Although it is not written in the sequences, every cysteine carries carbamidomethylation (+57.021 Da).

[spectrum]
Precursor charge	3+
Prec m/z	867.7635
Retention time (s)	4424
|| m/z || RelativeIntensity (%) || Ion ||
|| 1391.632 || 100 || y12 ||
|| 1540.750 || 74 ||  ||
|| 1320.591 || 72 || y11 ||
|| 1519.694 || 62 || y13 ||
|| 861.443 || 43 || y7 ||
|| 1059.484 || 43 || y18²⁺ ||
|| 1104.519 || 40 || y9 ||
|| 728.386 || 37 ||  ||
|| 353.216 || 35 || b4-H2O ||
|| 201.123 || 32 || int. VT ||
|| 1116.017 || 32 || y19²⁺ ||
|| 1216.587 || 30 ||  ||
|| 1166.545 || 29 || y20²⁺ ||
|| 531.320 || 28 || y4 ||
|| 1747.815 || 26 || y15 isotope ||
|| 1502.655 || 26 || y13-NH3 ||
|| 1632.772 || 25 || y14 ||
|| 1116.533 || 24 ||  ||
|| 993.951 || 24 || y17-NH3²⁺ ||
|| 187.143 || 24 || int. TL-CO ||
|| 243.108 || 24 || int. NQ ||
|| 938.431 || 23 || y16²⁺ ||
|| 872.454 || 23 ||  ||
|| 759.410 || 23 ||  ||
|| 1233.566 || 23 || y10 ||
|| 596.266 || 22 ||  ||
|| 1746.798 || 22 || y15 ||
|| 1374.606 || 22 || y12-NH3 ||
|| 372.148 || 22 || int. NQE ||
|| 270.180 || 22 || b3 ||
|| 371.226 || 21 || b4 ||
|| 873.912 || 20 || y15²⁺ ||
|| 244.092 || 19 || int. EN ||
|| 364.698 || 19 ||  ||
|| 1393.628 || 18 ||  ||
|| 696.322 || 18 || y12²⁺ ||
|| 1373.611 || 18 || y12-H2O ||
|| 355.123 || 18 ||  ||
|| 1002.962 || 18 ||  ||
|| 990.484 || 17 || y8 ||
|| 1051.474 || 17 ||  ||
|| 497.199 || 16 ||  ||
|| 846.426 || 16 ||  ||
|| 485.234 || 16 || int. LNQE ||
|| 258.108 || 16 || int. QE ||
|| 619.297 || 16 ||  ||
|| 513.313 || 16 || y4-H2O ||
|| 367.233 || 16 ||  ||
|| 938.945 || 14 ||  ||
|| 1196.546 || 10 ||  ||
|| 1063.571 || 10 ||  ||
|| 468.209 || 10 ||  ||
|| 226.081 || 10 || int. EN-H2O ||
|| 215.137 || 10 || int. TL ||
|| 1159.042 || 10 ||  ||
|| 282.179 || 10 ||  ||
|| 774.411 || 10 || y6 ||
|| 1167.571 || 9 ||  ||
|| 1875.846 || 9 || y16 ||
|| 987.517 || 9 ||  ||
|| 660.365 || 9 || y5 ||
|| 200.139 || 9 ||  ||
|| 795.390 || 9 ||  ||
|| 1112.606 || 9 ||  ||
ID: AVVTLNQENIQASENESNELRDK (confidence 99%)
Theoretical neutral mass: 2600.2678 Da; Protein: CARD domain-containing protein (MEDL_3203, A0A8S3PVS4); Residues: 186-208; Organism: Mytilus edulis; Measured neutral mass: 2600.269 Da

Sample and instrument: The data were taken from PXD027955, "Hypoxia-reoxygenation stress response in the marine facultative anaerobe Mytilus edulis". The biological source of the sample is Mytilus edulis. Sample details: material: digestive gland mitochondria; extract: phosphoprotein enrichment; treatment: hypoxia-reoxygenation (10 min anoxia, 15 min reoxygenation). The proteins were cleaved with trypsin. Acquired on Q Exactive.